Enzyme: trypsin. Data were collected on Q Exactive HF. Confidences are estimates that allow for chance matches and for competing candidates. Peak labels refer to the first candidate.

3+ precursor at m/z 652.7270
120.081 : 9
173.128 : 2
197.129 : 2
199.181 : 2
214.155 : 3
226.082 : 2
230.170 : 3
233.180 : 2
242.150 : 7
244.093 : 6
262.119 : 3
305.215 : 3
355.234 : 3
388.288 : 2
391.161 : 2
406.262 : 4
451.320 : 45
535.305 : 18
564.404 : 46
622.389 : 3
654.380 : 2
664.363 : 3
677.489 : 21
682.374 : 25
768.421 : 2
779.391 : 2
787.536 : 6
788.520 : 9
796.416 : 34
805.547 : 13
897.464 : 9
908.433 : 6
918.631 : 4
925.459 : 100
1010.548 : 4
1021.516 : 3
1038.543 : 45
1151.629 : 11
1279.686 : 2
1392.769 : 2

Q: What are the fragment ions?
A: 120.081 -> immonium F, 214.155 -> IQ-CO internal, 226.082 -> NE-H2O internal, 242.150 -> IQ internal, 244.093 -> NE internal, 262.119 -> FN internal, 305.215 -> tag ion, 355.234 -> LIQ internal, 391.161 -> EFN internal, 406.262 -> b1, 451.320 -> y1, 535.305 -> b2, 564.404 -> y2, 654.380 -> a3, 664.363 -> b3-H2O, 677.489 -> y3, 682.374 -> b3, 768.421 -> a4, 779.391 -> b4-NH3, 787.536 -> y4-H2O, 788.520 -> y4-NH3, 796.416 -> b4, 805.547 -> y4, 897.464 -> a5, 908.433 -> b5-NH3, 918.631 -> y5, 925.459 -> b5, 1010.548 -> a6, 1021.516 -> b6-NH3, 1038.543 -> b6, 1151.629 -> b7, 1279.686 -> b8, 1392.769 -> b9

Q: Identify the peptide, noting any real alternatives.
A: (+304.21)-TEFNELIQLLK(+304.21), probability 0.99

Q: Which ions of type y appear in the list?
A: y1, y2, y3, y4 and y5.

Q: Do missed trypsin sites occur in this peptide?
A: Count: 0.